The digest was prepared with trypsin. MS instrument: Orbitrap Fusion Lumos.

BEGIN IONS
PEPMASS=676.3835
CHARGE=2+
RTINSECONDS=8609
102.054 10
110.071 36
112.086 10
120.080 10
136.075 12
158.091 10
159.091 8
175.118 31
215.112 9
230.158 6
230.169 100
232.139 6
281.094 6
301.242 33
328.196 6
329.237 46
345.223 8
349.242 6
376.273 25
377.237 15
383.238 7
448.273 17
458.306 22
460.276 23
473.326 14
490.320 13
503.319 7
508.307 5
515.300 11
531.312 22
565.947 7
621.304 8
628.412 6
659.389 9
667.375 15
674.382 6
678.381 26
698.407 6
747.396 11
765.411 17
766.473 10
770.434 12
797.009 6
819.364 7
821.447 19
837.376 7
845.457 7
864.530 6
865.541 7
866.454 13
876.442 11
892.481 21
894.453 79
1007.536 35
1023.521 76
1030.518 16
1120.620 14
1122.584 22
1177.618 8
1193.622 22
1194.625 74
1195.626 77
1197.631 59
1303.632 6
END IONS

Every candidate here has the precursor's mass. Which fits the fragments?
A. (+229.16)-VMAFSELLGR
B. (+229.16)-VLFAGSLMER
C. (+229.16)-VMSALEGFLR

Choose A, (+229.16)-VMAFSELLGR.

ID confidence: 99%
Peak annotations:
  102.054 imm. E
  112.086 imm. R-17
  120.080 imm. F
  158.091 y1-17
  175.118 y1
  215.112 y2-17
  230.169 tag ion
  232.139 y2
  301.242 a1
  328.196 y3-17
  329.237 b1
  345.223 y3
  458.306 y4
  460.276 b2
  503.319 a3
  531.312 b3
  667.375 prec-18^2
  674.382 y6
  678.381 b4
  747.396 b5-18
  765.411 b5
  821.447 y7
  866.454 a6
  876.442 b6-18
  892.481 y8
  894.453 b6
  1007.536 b7
  1023.521 y9
  1120.620 b8